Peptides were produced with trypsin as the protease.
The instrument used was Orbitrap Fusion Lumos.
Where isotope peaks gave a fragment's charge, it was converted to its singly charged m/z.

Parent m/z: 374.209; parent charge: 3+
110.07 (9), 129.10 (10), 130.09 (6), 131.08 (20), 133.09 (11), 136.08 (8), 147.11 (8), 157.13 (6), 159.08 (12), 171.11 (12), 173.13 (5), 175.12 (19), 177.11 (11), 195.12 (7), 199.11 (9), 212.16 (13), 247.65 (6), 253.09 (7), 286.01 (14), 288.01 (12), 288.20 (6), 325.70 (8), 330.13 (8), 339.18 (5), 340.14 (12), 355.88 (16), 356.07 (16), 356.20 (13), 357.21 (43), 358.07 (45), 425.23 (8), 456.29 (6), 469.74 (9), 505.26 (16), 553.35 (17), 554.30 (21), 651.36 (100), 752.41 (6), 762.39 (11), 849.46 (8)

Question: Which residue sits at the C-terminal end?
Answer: Arginine, i.e. R.

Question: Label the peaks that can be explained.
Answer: y1 +R at 175.12; y2 +I at 288.20; y4 +HE at 554.30; y5 +P at 651.36; y6 +T at 752.41; y7 +P at 849.46; y7 2+ at 425.23; b2 +SA at 159.08; a2 at 131.08; imm H at 110.07

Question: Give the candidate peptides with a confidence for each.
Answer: SALPTPHEIR
Estimated confidence: 99%
Also possible: none close

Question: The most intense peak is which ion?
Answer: The peak at m/z 651.36 is y5: the last 5 residues (PHEIR), charge 1+.

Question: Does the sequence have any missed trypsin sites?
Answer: Missed cleavages: none.